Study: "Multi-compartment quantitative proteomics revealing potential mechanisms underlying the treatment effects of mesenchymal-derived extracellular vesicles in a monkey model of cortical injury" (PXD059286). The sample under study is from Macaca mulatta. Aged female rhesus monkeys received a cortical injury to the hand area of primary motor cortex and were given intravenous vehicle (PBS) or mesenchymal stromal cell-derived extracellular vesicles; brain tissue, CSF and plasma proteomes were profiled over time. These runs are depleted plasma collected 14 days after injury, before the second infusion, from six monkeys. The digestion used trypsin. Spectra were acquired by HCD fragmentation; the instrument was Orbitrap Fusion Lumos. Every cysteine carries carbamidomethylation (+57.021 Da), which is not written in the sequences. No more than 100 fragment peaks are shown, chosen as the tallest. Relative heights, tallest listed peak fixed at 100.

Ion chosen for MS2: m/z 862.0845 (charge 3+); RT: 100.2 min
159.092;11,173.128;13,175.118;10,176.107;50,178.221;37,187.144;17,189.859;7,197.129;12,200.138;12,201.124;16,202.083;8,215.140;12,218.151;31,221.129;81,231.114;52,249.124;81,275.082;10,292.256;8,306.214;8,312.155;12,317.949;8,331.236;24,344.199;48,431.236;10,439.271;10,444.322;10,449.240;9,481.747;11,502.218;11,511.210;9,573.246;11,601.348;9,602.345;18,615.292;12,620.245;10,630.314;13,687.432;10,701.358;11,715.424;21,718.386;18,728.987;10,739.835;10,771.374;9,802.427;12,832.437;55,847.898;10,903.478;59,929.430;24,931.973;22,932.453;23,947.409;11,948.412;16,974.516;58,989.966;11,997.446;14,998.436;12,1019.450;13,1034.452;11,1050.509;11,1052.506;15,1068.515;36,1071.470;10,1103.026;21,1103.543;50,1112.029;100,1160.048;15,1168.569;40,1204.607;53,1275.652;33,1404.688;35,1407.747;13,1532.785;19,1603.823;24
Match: FTISGTDCVAKEATEAANCNLLAK
Assignment confidence: 99%
Other candidates: n/a
Calculated mass: 2583.2309 Da
Mass error: +0.3 ppm
Intensity explained: 67%
Backbone bonds with an ion: 17 of 23
Neutral mass: 2583.232 Da
Cleavage: one end was not made by the enzyme
Order taken from the database: F1-T2, G5-D7, C8-V9, C19-N20, A23-K24
Assignments: 218.151 is y2 | 331.236 is y3 | 444.322 is y4 | 718.386 is y6 | 832.437 is y7 | 903.478 is y8 | 974.516 is y9 | 1103.543 is y10 | 1204.607 is y11 | 1275.652 is y12 | 1404.688 is y13 | 1532.785 is y14 | 1603.823 is y15 | 802.427 is y15²⁺ | 931.973 is y17²⁺ | 1068.515 is y20²⁺ | 1112.029 is y21²⁺ | 1168.569 is y22²⁺ | 249.124 is b2 | 449.240 is b4 | 201.124 is y2-NH3 | 701.358 is y6-NH3 | 1103.026 is y21-H2O²⁺ | 1160.048 is y22-NH3²⁺ | 231.114 is b2-H2O | 344.199 is b3-H2O | 431.236 is b4-H2O | 1034.452 is b10-H2O | 221.129 is a2 | 187.144 is internal TI-CO | 197.129 is internal TI-H2O | 215.140 is internal TI | 275.082 is internal NC